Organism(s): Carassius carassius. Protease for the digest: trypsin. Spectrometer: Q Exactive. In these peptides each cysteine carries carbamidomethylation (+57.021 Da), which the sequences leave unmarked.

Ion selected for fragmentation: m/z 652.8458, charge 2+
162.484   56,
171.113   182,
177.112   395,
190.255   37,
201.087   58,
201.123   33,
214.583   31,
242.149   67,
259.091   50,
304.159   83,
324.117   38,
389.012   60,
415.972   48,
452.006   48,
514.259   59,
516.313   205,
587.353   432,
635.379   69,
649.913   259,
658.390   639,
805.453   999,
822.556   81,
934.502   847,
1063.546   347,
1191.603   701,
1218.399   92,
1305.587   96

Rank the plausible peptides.
IGAEEFAALVRE
Confidence in the match: confident, 99%
Next best: -

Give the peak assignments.
b2 171.11, internal AE 201.09, b3 242.15, internal EE 259.09, y2 304.16, y4 516.31, y5 587.35, y6 658.39, y7 805.45, y8 934.50, y9 1063.55, y11 1191.60

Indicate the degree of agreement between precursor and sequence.
m/z calculated: 652.8459. Resulting error: -0.1 ppm.